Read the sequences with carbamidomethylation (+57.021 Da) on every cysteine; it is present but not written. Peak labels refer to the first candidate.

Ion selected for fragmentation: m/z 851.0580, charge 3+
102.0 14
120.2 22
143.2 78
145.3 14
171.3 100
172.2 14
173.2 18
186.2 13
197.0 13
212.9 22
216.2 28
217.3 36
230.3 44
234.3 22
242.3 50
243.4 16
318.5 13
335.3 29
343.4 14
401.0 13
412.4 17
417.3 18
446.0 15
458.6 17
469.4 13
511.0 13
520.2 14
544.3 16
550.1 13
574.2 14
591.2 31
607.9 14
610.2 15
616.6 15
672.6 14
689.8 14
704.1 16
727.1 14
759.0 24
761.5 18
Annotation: {"imm(F)": 120.2, "a2": 143.2, "b2": 171.3, "y2-H2O": 216.2, "y2": 234.3, "b3": 242.3, "y3": 335.3, "b4": 343.4, "b5-H2O": 412.4, "b11^2+": 544.3, "b8": 761.5}
Candidate sequences:
- AVATSSEDIVIEEFMQHNSQTQS [0.90]
Modified residues: none; Mass error: -0.9 ppm; Share of listed intensity explained: 44%; Organism: Mus musculus; Precursor neutral mass: 2550.152 Da; Order not shown by the fragments: A1-V2, S5-D8, I9-I11, E12-Q20, Q22-S23

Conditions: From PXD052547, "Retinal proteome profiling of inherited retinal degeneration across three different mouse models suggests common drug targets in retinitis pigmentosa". Sample organism: Mus musculus. Conditions of this sample: material: retina; genotype: RhoP23H/WT heterozygous; health: retinitis pigmentosa model (autosomal dominant). Protease: trypsin. Acquisition details: instrument Orbitrap Fusion Lumos, fragmentation HCD. Fragment m/z values are accurate only to about 0.5.